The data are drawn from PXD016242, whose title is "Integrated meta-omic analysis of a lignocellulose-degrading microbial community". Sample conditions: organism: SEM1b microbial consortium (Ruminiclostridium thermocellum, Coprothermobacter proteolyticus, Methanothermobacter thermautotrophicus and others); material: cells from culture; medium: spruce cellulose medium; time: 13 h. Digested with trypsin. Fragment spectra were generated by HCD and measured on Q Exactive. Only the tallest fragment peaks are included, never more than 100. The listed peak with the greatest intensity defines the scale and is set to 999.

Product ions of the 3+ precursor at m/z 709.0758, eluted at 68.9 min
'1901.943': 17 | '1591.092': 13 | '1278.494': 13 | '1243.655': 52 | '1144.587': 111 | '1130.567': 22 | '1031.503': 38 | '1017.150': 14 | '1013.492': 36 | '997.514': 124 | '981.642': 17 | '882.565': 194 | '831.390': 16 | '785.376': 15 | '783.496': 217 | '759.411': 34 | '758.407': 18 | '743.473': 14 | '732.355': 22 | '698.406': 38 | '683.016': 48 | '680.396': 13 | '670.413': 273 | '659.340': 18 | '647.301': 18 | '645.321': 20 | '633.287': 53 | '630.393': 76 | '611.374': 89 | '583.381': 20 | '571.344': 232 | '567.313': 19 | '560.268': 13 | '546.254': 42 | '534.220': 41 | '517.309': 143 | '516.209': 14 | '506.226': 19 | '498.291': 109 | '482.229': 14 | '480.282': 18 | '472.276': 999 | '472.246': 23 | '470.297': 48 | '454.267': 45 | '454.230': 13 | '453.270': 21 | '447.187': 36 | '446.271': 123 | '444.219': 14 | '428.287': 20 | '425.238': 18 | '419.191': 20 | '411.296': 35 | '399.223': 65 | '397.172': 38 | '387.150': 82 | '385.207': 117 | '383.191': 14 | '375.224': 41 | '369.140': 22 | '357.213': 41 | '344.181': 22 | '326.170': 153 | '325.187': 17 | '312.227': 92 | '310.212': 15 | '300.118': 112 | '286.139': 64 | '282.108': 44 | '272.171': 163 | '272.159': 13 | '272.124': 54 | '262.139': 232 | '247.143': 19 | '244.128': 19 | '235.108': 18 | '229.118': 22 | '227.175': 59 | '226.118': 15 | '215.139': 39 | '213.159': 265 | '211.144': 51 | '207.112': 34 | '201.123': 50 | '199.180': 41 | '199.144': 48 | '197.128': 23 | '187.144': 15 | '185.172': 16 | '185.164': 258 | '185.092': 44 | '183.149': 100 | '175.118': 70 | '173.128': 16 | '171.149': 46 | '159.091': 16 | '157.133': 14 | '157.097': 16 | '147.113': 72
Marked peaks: 147.113 = y1, 157.097 = int(VG), 171.149 = int(VV-CO), 173.128 = int(IS-CO), 183.149 = int(PI-CO), 185.092 = int(SP), 185.164 = a2, 197.128 = int(VP), 199.144 = int(VV), 199.180 = int(LI-CO), 201.123 = int(IS), 211.144 = int(PI), 213.159 = b2, 227.175 = int(LI), 229.118 = int(DL), 244.128 = y2-H2O, 247.143 = int(FV), 262.139 = y2, 272.124 = int(VGD), 282.108 = int(PSD-H2O), 286.139 = int(GDL), 300.118 = int(PSD), 310.212 = int(VPI), 312.227 = int(VVL), 326.170 = int(PID), 357.213 = y3-H2O, 375.224 = y3, 385.207 = b4, 387.150 = int(SPSD), 399.223 = int(GDLI), 411.296 = int(VVLV), 425.238 = int(VPID), 447.187 = int(PSDF), 454.267 = y4-H2O, 470.297 = a5, 472.276 = y4, 480.282 = b5-H2O, 498.291 = b5, 546.254 = int(PSDFV), 571.344 = y5, 583.381 = a6, 611.374 = b6, 645.321 = int(PSDFVV), 670.413 = y6, 680.396 = b7-H2O, 698.406 = b7, 783.496 = y7, 882.565 = y8, 981.642 = y9, 997.514 = b10, 1144.587 = b11, 1243.655 = b12
Shortlist: {"IVGDLISPSDFVVLVVPIDK": "firm"}
PTMs: none
Explained intensity: 77%
Cleavages seen: 15 of 19
Protein's organism: Acetivibrio thermocellus
Residues the ladder does not order: I1-V2, G3-D4, P8-D10